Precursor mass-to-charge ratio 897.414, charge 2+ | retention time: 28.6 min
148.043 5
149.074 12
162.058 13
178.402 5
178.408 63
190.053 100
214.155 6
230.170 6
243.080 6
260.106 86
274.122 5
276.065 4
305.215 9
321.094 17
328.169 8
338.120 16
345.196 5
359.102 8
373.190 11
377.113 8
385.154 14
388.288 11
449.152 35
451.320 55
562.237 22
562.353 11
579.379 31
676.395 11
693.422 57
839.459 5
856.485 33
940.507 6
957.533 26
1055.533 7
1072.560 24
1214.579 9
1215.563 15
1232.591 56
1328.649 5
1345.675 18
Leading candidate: (+42.01)-M(+15.99)MQIC(+57.02)DTYNQK(+304.21)
Estimated confidence: 98%
Order not shown by the fragments: none
Peak identities:
a1: 162.06
b1: 190.05
int MQ: 260.11
int IC(+57.02): 274.12
int C(+57.02)D: 276.07
cleaved tag: 305.22
b2: 321.09
int C(+57.02)DT-H2O: 359.10
int MQI: 373.19
int C(+57.02)DT: 377.11
b3-CH4SO: 385.15
b3: 449.15
y1: 451.32
b4: 562.24
y2-NH3: 562.35
y2: 579.38
y3-NH3: 676.40
y3: 693.42
y4-NH3: 839.46
y4: 856.49
y5-NH3: 940.51
y5: 957.53
y6-NH3: 1055.53
y6: 1072.56
y7-H2O: 1214.58
y7-NH3: 1215.56
y7: 1232.59
y8-NH3: 1328.65
y8: 1345.68

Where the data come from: Material from Homo sapiens was analysed. The sample was digested using trypsin. The instrument was Orbitrap Fusion Lumos, and the fragmentation method was HCD.